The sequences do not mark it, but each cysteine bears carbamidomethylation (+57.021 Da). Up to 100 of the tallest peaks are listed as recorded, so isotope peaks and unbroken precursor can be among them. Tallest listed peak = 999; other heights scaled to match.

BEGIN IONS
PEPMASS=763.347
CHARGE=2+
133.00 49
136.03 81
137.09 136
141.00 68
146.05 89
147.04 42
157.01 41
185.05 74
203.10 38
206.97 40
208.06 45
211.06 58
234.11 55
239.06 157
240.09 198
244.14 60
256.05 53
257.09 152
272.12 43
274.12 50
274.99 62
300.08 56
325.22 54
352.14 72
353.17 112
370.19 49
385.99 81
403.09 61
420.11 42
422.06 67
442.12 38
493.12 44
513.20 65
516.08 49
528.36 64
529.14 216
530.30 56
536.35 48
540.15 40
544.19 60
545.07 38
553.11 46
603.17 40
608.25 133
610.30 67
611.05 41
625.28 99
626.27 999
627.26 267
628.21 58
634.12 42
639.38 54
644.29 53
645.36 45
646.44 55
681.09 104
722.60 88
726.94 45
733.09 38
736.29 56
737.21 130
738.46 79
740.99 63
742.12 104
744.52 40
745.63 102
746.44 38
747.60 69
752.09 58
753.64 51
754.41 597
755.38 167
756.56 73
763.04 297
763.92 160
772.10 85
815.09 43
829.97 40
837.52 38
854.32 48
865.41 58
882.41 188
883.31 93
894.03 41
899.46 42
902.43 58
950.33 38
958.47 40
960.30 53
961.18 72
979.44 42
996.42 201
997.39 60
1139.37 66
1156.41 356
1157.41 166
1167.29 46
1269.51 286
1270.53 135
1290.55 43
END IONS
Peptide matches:
- QQICNQQPPCSR[Label:13C(6)15N(4)] (prob. 99%)
Matched intensity: 41%; From protein: Zinc finger CCCH-type antiviral protein 1 (ZC3HAV1, Q7Z2W4); Location: 159-170; Organism: Homo sapiens; Measured neutral mass: 1524.679 Da; Order not fixed by the main ion series: P9-C10
Assignments: 185.05 y_1, 239.06 b_2-18, 240.09 b_2-17, 257.09 b_2, 272.12 y_2, 352.14 b_3-18, 353.17 b_3-17, 370.19 b_3, 513.20 b_4-17, 529.14 y_4, 608.25 y_5-18, 626.27 y_5, 644.29 b_5, 736.29 y_6-18, 737.21 y_6-17, 865.41 y_7-17, 882.41 y_7, 996.42 y_8, 1156.41 y_9, 1157.41 y_9 M+1, 1269.51 y_10, 1270.53 y_10 M+1

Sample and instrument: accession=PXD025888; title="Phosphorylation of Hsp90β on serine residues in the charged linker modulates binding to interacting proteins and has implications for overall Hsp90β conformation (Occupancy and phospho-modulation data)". organism=Homo sapiens. Human Hsp90β phosphorylation at two linker serines was measured in cultured cell lines by targeted mass spectrometry, and compared across stresses, drugs and cellular compartments. Wild type and a non-phosphorylatable double alanine mutant were also compared for interacting proteins. Instrument used: Orbitrap Fusion. MS2 resolution: low (0.5 m/z tolerance).